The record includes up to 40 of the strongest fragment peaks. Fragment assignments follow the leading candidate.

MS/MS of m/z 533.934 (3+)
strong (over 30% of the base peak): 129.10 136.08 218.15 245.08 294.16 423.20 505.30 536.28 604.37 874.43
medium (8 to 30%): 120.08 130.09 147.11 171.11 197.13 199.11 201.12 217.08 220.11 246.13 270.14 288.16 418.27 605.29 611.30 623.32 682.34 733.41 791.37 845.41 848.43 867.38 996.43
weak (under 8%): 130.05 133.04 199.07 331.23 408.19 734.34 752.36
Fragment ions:
ion	m/z
y(1) +K	147.11
y(2) +A	218.15
y(3) +I	331.23
y(4) +S	418.27
y(5) +S	505.30
y(6) +V	604.37
y(7) +E	733.41
y(8) +D	848.43
b(2) +[+57.0215]-VH	294.16
b(3) +E	423.20
b(4) +L	536.28
b(5) +S	623.32
b(6) +E	752.36
b(7) +D	867.38
b(8) +E	996.43
y(1)-NH3	130.09
y(2)-NH3	201.12
b(6)-H2O	734.34
a(1)	129.10
int SE-H2O	199.07
int SE	217.08
int ED	245.08
int SSI-H2O	270.14
int SSI	288.16
Peptide: [+57.0215]-VHELSEDEVSSIAK
Estimated probability: 55%
Alternatives: VH[+57.0215]ELSEDEVSSIAK, probability 15%
Too few site-determining ions to place the modification firmly.
Neutral mass: 1598.780 Da

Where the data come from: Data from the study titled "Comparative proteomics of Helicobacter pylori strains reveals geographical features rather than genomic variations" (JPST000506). Recorded for this sample: organism: Helicobacter pylori. The digesting enzyme was trypsin.